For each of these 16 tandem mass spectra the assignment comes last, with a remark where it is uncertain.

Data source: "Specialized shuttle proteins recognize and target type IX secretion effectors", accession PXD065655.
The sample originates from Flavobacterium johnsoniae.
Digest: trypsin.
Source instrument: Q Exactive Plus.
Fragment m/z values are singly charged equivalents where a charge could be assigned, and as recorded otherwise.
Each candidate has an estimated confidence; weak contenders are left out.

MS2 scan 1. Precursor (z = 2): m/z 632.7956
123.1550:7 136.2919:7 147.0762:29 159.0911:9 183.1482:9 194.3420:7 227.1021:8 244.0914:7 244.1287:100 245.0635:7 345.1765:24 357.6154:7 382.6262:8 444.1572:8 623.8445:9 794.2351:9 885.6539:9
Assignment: ENWIDYVTPQ
Probability: 80%
Competing matches: n/a
Assignments: 147.0762 y1 | 244.1287 y2 | 345.1765 y3 | 244.0914 b2 | 227.1021 y2-NH3 | 159.0911 imm W

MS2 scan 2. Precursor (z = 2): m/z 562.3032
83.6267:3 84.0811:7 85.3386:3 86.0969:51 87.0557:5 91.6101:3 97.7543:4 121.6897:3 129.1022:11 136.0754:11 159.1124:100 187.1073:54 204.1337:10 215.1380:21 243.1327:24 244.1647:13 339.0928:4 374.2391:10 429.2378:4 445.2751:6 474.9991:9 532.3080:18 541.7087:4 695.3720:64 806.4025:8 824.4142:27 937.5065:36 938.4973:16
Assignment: SVLEYSAGLGK
Probability: 99%
Competing matches: n/a
Formula: C50H82N12O17; Share of listed intensity explained: 80%; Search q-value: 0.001; Source protein: Biopolymer transporter ExbD (Fjoh_0491, A5FMP2)
Assignments: 204.1337 y2 | 374.2391 y4 | 445.2751 y5 | 532.3080 y6 | 695.3720 y7 | 824.4142 y8 | 187.1073 b2 | 429.2378 b4 | 129.1022 y1-H2O | 806.4025 y8-H2O | 159.1124 a2 | 215.1380 int(LE-CO) | 243.1327 int(LE) | 84.0811 imm K-NH3 | 86.0969 imm L/I | 136.0754 imm Y

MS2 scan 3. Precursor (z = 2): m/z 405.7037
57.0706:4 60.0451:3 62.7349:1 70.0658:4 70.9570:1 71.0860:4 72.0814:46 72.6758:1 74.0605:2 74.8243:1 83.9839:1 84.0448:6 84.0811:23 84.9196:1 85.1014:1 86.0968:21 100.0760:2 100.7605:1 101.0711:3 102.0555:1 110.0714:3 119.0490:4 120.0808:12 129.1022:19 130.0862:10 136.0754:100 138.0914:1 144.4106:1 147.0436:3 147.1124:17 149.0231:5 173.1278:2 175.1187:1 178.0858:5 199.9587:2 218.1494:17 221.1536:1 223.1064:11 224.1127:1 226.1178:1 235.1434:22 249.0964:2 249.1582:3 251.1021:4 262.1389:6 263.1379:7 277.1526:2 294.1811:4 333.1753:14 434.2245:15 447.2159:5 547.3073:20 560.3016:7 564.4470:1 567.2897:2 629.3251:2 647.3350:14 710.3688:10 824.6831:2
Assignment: YSLNN[Deamidated]AK
Probability: 95%
Competing matches: n/a
Formula: C35H55N9O13; Share of listed intensity explained: 55%; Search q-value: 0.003
Assignments: 147.1124 y1 | 218.1494 y2 | 333.1753 y3 | 447.2159 y4 | 224.1127 y4++ | 560.3016 y5 | 647.3350 y6 | 251.1021 b2 | 129.1022 y1-H2O | 130.0862 y1-NH3 | 629.3251 y6-H2O | 223.1064 a2 | 60.0451 imm S | 84.0811 imm K-NH3 | 86.0968 imm L/I | 136.0754 imm Y

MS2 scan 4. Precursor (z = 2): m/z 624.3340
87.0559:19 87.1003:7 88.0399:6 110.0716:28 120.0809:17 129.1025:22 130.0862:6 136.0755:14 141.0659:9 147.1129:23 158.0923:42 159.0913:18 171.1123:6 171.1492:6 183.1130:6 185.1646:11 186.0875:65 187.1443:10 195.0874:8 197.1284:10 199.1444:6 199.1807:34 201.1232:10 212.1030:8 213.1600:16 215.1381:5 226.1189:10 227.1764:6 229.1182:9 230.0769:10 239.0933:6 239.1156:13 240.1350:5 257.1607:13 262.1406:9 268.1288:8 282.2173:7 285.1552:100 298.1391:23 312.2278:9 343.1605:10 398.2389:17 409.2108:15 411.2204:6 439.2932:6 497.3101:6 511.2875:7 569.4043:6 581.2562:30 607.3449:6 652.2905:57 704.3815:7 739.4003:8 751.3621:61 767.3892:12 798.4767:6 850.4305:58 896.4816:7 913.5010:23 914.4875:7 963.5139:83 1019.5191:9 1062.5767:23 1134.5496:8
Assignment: NAVLVVAGDFDK
Probability: 99%
Competing matches: n/a
Formula: C56H90N14O18; Share of listed intensity explained: 67%; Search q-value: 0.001
Assignments: 147.1129 y1 | 262.1406 y2 | 409.2108 y3 | 581.2562 y5 | 652.2905 y6 | 751.3621 y7 | 850.4305 y8 | 963.5139 y9 | 1062.5767 y10 | 186.0875 b2 | 285.1552 b3 | 398.2389 b4 | 497.3101 b5 | 129.1025 y1-H2O | 130.0862 y1-NH3 | 268.1288 b3-NH3 | 87.0559 a1 | 158.0923 a2 | 257.1607 a3 | 171.1123 int(AV) | 171.1492 int(VV-CO) | 185.1646 int(VL-CO) | 199.1444 int(VV) | 213.1600 int(VL) | 312.2278 int(VLV) | 343.1605 int(VAGD) | 88.0399 imm D | 120.0809 imm F

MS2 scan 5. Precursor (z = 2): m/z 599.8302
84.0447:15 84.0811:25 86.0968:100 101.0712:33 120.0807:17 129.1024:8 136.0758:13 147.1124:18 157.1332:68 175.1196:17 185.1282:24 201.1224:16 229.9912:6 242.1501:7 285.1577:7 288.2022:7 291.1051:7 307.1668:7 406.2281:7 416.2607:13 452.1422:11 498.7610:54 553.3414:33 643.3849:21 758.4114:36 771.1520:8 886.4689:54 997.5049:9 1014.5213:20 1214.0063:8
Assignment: ALQQN[Deamidated]NIQLR
Probability: 98%
Competing matches: n/a
Formula: C50H87N17O17; Share of listed intensity explained: 63%; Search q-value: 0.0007; Source protein: Aminopeptidase N (SAMN05444388_11055, A0A1M5SNZ2)
Assignments: 175.1196 y1 | 288.2022 y2 | 416.2607 y3 | 643.3849 y5 | 758.4114 y6 | 886.4689 y7 | 1014.5213 y8 | 185.1282 b2 | 997.5049 y8-NH3 | 157.1332 a2 | 242.1501 int(LQ) | 84.0447 imm Q-NH3 | 86.0968 imm L/I | 101.0712 imm Q

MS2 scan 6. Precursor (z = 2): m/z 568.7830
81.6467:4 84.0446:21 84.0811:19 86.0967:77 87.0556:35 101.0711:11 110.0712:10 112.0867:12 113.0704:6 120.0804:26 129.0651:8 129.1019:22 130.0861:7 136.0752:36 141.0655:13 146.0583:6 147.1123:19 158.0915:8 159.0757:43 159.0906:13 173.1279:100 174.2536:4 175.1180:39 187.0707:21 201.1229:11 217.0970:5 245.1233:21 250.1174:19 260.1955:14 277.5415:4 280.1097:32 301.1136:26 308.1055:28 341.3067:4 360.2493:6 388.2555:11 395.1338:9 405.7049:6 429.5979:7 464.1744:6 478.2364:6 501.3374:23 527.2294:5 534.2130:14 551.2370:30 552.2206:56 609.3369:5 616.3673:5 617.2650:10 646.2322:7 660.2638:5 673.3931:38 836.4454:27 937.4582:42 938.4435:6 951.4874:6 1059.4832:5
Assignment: N[Deamidated]ANYGDLGALK
Probability: 95%
Competing matches: n/a
Formula: C49H77N13O18; Share of listed intensity explained: 41%
Assignments: 147.1123 y1 | 260.1955 y2 | 388.2555 y4 | 501.3374 y5 | 616.3673 y6 | 673.3931 y7 | 836.4454 y8 | 187.0707 b2 | 301.1136 b3 | 464.1744 b4 | 129.1019 y1-H2O | 130.0861 y1-NH3 | 159.0757 a2 | 84.0811 imm K-NH3 | 86.0967 imm L/I | 87.0556 imm N | 136.0752 imm Y

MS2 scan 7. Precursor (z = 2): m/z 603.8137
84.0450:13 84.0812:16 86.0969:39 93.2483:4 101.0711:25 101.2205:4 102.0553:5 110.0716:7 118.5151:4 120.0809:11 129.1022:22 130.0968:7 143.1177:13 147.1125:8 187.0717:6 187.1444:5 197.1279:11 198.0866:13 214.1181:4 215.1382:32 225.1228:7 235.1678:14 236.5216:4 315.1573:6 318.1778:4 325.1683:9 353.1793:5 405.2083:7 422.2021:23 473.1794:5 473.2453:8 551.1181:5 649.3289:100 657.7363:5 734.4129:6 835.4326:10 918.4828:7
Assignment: EIQSVPFSGNK selected as M+1
Probability: 99%
Competing matches: n/a
Formula: C53H84N14O18; Share of listed intensity explained: 70%; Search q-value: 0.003; Source protein: Beta-xylosidase (SAMN05444388_11732, A0A1M5VFN8)
Assignments: 147.1125 y1 | 318.1778 y3 | 405.2083 y4 | 649.3289 y6 | 325.1683 y6++ | 835.4326 y8 | 129.1022 y1-H2O | 473.2453 y9-H2O++ | 225.1228 b2-H2O | 353.1793 b3-H2O | 102.0553 a1 | 215.1382 a2 | 197.1279 int(VP) | 84.0450 imm E-H2O | 84.0812 imm K-NH3 | 86.0969 imm L/I | 101.0711 imm Q | 120.0809 imm F

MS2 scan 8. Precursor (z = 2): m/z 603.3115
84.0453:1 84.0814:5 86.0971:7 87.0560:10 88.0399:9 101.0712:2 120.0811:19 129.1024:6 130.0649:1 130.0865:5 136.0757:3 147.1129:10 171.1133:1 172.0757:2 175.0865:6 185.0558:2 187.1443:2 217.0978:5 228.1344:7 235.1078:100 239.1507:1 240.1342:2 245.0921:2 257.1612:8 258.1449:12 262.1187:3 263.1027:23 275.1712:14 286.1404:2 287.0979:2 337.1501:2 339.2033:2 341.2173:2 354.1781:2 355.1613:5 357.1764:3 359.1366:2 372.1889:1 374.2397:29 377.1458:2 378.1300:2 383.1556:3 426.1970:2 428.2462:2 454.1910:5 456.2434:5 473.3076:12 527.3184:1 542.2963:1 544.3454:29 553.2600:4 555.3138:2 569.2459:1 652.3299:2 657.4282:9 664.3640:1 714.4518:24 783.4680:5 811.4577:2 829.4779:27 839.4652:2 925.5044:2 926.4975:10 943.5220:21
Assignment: DFNN[Deamidated]GIAVVQK
Probability: 99%
Competing matches: n/a
Formula: C53H84N14O18; Share of listed intensity explained: 84%; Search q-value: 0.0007; Source protein: WG containing repeat-containing protein (SAMN05444388_101841, A0A1M5HFM2)
Assignments: 147.1129 y1 | 275.1712 y2 | 374.2397 y3 | 473.3076 y4 | 544.3454 y5 | 657.4282 y6 | 714.4518 y7 | 829.4779 y8 | 943.5220 y9 | 263.1027 b2 | 377.1458 b3 | 129.1024 y1-H2O | 130.0865 y1-NH3 | 257.1612 y2-H2O | 258.1449 y2-NH3 | 527.3184 y5-NH3 | 926.4975 y9-NH3 | 245.0921 b2-H2O | 359.1366 b3-H2O | 88.0399 a1 | 235.1078 a2 | 171.1133 int(GI) | 228.1344 int(VQ) | 262.1187 int(FN) | 286.1404 int(N[Deamidated]GI) | 287.0979 int(NN[Deamidated]G) | 341.2173 int(GIAV) | 357.1764 int(N[Deamidated]GIA) | 84.0453 imm Q-NH3 | 84.0814 imm K-NH3 | 86.0971 imm L/I | 87.0560 imm N | 101.0712 imm Q | 120.0811 imm F

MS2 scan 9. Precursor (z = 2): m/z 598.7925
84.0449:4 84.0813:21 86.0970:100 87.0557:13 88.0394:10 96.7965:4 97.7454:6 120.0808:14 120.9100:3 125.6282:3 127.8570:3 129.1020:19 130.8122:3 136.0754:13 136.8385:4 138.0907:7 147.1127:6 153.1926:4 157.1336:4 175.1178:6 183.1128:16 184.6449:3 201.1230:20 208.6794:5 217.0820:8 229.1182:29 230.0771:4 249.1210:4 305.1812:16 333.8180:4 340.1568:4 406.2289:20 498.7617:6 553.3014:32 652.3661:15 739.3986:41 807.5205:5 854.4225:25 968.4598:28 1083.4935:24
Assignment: LDNN[Deamidated]SVFTGTK
Probability: 98%
Competing matches: n/a
Formula: C51H81N13O20; Share of listed intensity explained: 79%; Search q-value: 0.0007; Source protein: Putative auto-transporter adhesin, head GIN domain (SAMN05444388_103180, A0A1M5KRB3)
Assignments: 147.1127 y1 | 305.1812 y3 | 406.2289 y4 | 553.3014 y5 | 652.3661 y6 | 739.3986 y7 | 854.4225 y8 | 968.4598 y9 | 1083.4935 y10 | 229.1182 b2 | 129.1020 y1-H2O | 201.1230 a2 | 230.0771 int(DN) | 249.1210 int(FT) | 84.0813 imm K-NH3 | 86.0970 imm L/I | 87.0557 imm N | 88.0394 imm D | 120.0808 imm F

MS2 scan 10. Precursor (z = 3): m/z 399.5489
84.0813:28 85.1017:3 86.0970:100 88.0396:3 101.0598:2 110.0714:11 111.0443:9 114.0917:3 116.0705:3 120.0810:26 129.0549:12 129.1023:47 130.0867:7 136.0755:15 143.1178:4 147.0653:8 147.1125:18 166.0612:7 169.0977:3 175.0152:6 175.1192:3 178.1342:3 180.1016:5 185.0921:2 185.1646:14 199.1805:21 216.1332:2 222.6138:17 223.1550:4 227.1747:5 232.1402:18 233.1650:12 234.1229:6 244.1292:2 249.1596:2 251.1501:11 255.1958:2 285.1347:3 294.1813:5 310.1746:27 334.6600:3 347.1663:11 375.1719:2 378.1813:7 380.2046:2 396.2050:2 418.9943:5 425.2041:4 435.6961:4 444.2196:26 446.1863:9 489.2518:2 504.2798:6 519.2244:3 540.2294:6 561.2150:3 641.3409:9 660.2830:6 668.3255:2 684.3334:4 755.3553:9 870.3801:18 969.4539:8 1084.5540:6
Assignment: IIVDSKDDYK selected as M+1
Probability: 90%
Competing matches: n/a
Formula: C53H86N12O19; Share of listed intensity explained: 54%; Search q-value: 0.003
Assignments: 147.1125 y1 | 310.1746 y2 | 425.2041 y3 | 540.2294 y4 | 668.3255 y5 | 334.6600 y5++ | 755.3553 y6 | 378.1813 y6++ | 870.3801 y7 | 435.6961 y7++ | 969.4539 y8 | 227.1747 b2 | 129.1023 y1-H2O | 130.0867 y1-NH3 | 199.1805 a2 | 446.1863 int(DSKD) | 84.0813 imm K-NH3 | 86.0970 imm L/I | 88.0396 imm D | 136.0755 imm Y

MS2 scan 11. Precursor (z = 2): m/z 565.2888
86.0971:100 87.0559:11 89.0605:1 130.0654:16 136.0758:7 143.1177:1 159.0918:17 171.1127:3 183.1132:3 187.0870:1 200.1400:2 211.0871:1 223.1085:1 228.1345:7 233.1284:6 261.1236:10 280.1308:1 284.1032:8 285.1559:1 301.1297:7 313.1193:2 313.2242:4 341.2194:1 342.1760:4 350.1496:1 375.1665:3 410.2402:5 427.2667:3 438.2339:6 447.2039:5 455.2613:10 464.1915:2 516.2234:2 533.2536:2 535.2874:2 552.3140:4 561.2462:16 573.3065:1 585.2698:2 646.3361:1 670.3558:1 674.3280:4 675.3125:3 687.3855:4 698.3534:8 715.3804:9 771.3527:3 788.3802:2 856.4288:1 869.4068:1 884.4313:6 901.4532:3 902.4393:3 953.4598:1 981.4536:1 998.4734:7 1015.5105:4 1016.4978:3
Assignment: no reliable match

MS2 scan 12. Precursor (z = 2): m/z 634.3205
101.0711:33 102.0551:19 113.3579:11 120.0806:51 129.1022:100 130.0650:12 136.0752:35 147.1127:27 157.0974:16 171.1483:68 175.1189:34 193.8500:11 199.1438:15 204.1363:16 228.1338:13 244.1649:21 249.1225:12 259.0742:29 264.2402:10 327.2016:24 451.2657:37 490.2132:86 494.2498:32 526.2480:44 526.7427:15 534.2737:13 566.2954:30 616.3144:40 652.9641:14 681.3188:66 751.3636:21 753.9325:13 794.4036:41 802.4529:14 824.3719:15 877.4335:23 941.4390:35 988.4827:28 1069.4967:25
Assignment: VVQM[Oxidation]LN[Deamidated]DYLR
Probability: 99%
Competing matches: n/a
Formula: C55H90N14O18S; Share of listed intensity explained: 45%; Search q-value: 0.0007
Assignments: 175.1189 y1 | 451.2657 y3 | 566.2954 y4 | 681.3188 y5 | 794.4036 y6 | 941.4390 y7 | 1069.4967 y8 | 199.1438 b2 | 327.2016 b3 | 526.2480 y8-H2O++ | 526.7427 y8-NH3++ | 171.1483 a2 | 228.1338 int(VQ) | 101.0711 imm Q | 136.0752 imm Y

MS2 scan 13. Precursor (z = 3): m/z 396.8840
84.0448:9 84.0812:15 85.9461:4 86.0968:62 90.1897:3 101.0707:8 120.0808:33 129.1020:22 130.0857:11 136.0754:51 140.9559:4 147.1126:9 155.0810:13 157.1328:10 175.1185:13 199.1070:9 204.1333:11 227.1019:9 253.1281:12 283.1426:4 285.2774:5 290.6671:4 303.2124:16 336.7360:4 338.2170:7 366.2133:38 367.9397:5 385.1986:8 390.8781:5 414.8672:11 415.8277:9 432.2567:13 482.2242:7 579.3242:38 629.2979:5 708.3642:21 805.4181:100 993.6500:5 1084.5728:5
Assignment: QAALPEFEKR
Probability: 99%
Competing matches: n/a
Formula: C53H85N15O16; Share of listed intensity explained: 65%; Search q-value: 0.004; Source protein: Thioredoxin peroxidase (SAMN05444388_106147, A0A1M5Q1A2)
Assignments: 175.1185 y1 | 303.2124 y2 | 432.2567 y3 | 579.3242 y4 | 708.3642 y5 | 805.4181 y6 | 253.1281 b3-H2O | 366.2133 b4-H2O | 101.0707 a1 | 390.8781 p-H2O+++ | 199.1070 int(PE-CO) | 227.1019 int(PE) | 84.0448 imm E-H2O | 84.0812 imm K-NH3 | 86.0968 imm L/I | 120.0808 imm F

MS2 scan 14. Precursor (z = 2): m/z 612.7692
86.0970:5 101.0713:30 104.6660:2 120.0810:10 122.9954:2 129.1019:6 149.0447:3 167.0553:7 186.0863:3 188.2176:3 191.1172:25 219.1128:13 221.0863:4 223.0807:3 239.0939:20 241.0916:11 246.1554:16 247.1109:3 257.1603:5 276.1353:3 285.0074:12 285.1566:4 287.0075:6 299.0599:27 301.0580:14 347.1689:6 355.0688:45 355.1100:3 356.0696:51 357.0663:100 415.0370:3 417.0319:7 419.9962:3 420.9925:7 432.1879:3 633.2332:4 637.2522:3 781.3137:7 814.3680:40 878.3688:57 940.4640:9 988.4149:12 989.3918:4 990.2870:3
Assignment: AFQPGSEM[Oxidation]DAR
Probability: 99%
Competing matches: n/a
Formula: C50H77N15O19S; Share of listed intensity explained: 37%; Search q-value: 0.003
Assignments: 246.1554 y2 | 637.2522 y5 | 781.3137 y7 | 878.3688 y8 | 219.1128 b2 | 347.1689 b3 | 814.3680 y8-CH4SO | 988.4149 y9-H2O | 989.3918 y9-NH3 | 191.1172 a2 | 101.0713 imm Q | 120.0810 imm F

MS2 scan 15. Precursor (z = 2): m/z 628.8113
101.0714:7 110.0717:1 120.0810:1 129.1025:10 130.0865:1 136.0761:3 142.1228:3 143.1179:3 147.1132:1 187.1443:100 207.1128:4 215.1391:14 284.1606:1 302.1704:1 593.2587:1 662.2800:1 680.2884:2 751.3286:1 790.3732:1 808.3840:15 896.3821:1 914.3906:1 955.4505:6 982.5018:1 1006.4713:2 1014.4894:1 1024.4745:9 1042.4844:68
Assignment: NVSVDM[Oxidation]RQYK selected as M+1
Probability: 55%
Competing matches: n/a
Assignments: 147.1132 y1 | 955.4505 y7 | 1042.4844 y8 | 662.2800 b6 | 129.1025 y1-H2O | 130.0865 y1-NH3 | 1024.4745 y8-H2O | 101.0714 imm Q | 136.0761 imm Y

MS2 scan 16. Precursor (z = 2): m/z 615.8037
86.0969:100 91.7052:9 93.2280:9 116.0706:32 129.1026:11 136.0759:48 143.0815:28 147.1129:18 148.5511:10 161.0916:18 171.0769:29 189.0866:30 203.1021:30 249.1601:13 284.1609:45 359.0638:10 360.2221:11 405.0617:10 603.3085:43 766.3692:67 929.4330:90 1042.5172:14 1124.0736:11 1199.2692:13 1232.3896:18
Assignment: STLYYNENVK
Probability: 99%
Competing matches: n/a
Formula: C55H83N13O19; Share of listed intensity explained: 73%; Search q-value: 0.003; Source protein: Ppx/GppA phosphatase family protein (SAMN05444388_10119, A0A1M5FMY7)
Assignments: 147.1129 y1 | 360.2221 y3 | 603.3085 y5 | 766.3692 y6 | 929.4330 y7 | 1042.5172 y8 | 189.0866 b2 | 129.1026 y1-H2O | 171.0769 b2-H2O | 284.1609 b3-H2O | 161.0916 a2 | 86.0969 imm L/I | 136.0759 imm Y